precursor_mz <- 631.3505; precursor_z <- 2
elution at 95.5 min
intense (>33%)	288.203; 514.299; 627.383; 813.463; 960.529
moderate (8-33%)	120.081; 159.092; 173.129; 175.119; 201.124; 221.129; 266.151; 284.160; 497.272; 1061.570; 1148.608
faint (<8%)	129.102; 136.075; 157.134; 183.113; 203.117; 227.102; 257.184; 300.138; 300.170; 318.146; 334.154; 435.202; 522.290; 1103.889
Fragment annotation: {"175.119": "y1 +R", "288.203": "y2 +L", "514.299": "y4 +PE", "627.383": "y5 +L", "813.463": "y6 +W", "960.529": "y7 +F", "1061.570": "y8 +T", "1148.608": "y9 +S", "201.124": "b2 +LS", "497.272": "y4-NH3", "522.290": "y8-H2O^2+", "183.113": "b2-H2O", "284.160": "b3-H2O", "173.129": "a2", "227.102": "int PE", "300.170": "int WL", "334.154": "int FW", "435.202": "int TFW", "120.081": "imm. F", "159.092": "imm. W"}
Interpretation: LSTFWLPELR
Match confidence: 99%
Modified residues: none | Chemical formula: C61H92N14O15 | Monoisotopic mass: 1260.6867 Da | Precursor mass error: -0.2 ppm | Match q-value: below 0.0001 | From protein: Mitochondrial Rho GTPase (A0A3Q7EN57) | Protein positions: 104-113 | Organism: Solanum lycopersicum | Precursor neutral mass: 1260.686 Da | Stretches of unproven order: P7-E8

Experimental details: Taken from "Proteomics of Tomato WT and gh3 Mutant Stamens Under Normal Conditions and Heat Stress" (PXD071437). Sample organism: Solanum lycopersicum. Stamens ground, lysed in SDT buffer, FASP tryptic digestion, nano-UPLC coupled to Q Exactive Plus orbitrap mass spectrometer. Sample conditions: strain: Micro-Tom; material: stamens from 10 mm floral buds. Proteolytic enzyme: trypsin.